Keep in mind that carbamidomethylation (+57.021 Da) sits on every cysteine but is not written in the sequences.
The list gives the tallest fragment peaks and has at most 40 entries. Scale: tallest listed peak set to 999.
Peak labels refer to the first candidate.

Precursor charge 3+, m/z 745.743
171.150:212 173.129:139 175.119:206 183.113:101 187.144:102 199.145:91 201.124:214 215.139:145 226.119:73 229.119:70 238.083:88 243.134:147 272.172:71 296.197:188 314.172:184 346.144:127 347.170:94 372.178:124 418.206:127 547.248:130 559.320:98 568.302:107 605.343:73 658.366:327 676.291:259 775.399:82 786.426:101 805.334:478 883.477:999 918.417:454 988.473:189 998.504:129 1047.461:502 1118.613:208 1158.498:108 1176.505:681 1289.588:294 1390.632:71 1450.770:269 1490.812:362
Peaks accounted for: 175.12 (y_1), 658.37 (y_6), 786.43 (y_7), 883.48 (y_8), 998.50 (y_9), 1450.77 (y_13), 199.15 (b_2), 314.17 (b_3), 171.15 (a_2), 346.14 (int DVM), 568.30 (int PEILD)
Peptide call: VVDVMLKPEILDPQGQAVQR
Conf.: 0.90
Alternative assignments: none found
Modified residues: none
Calculated monoisotopic mass: 2234.2093 Da
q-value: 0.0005
Source protein: Phosphoribosylformylglycinamidine synthase subunit PurS (purS, A0ABY3Z3E5)
Organism: Streptomyces rimosus
Order taken from the database: V4-K7, P8-L11, G15-Q19

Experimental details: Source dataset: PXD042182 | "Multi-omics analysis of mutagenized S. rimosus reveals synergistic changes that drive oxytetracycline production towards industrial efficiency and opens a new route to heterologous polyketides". The sample comes from Streptomyces rimosus subsp. rimosus. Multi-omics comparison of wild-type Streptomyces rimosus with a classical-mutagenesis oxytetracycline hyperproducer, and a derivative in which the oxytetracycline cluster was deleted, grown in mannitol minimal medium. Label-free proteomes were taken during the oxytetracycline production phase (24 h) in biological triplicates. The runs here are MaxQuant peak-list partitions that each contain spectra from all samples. Recorded for this sample: material: cells. The digesting enzyme was trypsin. Instrument | Q Exactive HF. Charge deconvolution was applied to those fragments whose charge was readable.